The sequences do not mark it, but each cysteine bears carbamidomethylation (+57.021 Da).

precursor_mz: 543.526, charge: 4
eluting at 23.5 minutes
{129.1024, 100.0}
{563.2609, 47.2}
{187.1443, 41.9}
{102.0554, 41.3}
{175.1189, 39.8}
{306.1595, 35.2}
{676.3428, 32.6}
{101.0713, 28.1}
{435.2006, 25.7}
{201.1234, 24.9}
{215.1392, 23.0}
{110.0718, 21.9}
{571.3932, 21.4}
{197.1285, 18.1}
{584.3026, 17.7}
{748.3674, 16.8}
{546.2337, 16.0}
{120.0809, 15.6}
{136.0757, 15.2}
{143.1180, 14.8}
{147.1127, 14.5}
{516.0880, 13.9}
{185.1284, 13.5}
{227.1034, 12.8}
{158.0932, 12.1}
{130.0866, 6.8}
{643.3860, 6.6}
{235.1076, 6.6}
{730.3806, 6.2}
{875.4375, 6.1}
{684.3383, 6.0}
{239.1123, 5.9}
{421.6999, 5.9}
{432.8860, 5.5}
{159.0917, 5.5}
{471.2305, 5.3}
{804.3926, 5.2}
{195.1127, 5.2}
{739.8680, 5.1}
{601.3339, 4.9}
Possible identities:
1. KTLEEEAKTHEAQIQEMR (90%)
Mods: none | Share of listed intensity explained: 48% | Cleavages seen: 8 of 17 | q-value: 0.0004 | Source protein: Myosin-9 (MYH9, P35579) | Protein's organism: Homo sapiens | Measured neutral mass: 2170.075 Da | Residues whose order the peaks leave open: K1-H10
Peak assignments:
{129.1024, 100.0} (unassigned)
{563.2609, 47.2} (y4)
{187.1443, 41.9} (unassigned)
{102.0554, 41.3} (imm. E)
{175.1189, 39.8} (y1)
{306.1595, 35.2} (y2)
{676.3428, 32.6} (y5)
{101.0713, 28.1} (imm. Q)
{435.2006, 25.7} (y3)
{201.1234, 24.9} (unassigned)
{215.1392, 23.0} (unassigned)
{110.0718, 21.9} (imm. H)
{571.3932, 21.4} (unassigned)
{197.1285, 18.1} (unassigned)
{584.3026, 17.7} (b10^2)
{748.3674, 16.8} (b13^2)
{546.2337, 16.0} (y4-NH3)
{120.0809, 15.6} (unassigned)
{136.0757, 15.2} (unassigned)
{143.1180, 14.8} (unassigned)
{147.1127, 14.5} (unassigned)
{516.0880, 13.9} (unassigned)
{185.1284, 13.5} (unassigned)
{227.1034, 12.8} (unassigned)
{158.0932, 12.1} (y1-NH3)
{130.0866, 6.8} (unassigned)
{643.3860, 6.6} (unassigned)
{235.1076, 6.6} (unassigned)
{730.3806, 6.2} (unassigned)
{875.4375, 6.1} (y7)
{684.3383, 6.0} (b12^2)
{239.1123, 5.9} (unassigned)
{421.6999, 5.9} (unassigned)
{432.8860, 5.5} (b11^3)
{159.0917, 5.5} (unassigned)
{471.2305, 5.3} (unassigned)
{804.3926, 5.2} (y6)
{195.1127, 5.2} (unassigned)
{739.8680, 5.1} (b13-NH3^2)
{601.3339, 4.9} (unassigned)

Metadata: The sample comes from Homo sapiens. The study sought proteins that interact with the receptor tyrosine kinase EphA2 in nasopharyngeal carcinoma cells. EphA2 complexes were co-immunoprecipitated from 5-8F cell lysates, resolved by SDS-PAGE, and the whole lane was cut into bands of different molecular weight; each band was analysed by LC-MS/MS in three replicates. Experimental condition: strain: 5-8F nasopharyngeal carcinoma cell line; material: cell lysate; health: nasopharyngeal carcinoma; extract: anti-EphA2 co-immunoprecipitate, SDS-PAGE in-gel tryptic digest. Proteins were cut into peptides with trypsin. The measurements used Q Exactive as the mass spectrometer and HCD for fragmentation.